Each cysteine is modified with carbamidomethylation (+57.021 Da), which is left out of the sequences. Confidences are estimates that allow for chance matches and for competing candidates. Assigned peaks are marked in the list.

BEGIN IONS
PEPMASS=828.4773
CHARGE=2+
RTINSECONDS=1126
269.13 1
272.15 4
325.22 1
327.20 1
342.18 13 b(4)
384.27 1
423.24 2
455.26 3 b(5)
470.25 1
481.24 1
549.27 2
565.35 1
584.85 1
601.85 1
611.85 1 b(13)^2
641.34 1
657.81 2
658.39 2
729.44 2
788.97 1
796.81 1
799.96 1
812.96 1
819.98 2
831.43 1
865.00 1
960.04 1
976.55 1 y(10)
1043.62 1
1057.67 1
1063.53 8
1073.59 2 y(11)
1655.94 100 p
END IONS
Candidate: AQAALKPVMAALGSTVK, probability 0.90
PTMs: none
Chemical formula: C73H130N20O21S
Calculated mass: 1654.9440 Da
Backbone bonds with an ion: 5 of 16
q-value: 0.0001
Observed mass: 1654.940 Da

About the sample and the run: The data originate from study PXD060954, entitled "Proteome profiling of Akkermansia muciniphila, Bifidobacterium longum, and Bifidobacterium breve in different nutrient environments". The material is from Akkermansia muciniphila ATCC BAA-835. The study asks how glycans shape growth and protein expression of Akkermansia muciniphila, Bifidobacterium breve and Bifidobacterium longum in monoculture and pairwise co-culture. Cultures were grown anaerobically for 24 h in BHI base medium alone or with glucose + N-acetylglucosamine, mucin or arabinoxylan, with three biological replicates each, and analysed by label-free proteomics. Conditions of this sample: strain: ATCC BAA-835; treatment: monoculture; medium: BHI base medium; material: cell pellet; time: 24 h. Digestion of the proteins employed trypsin. The spectra were recorded on timsTOF Pro.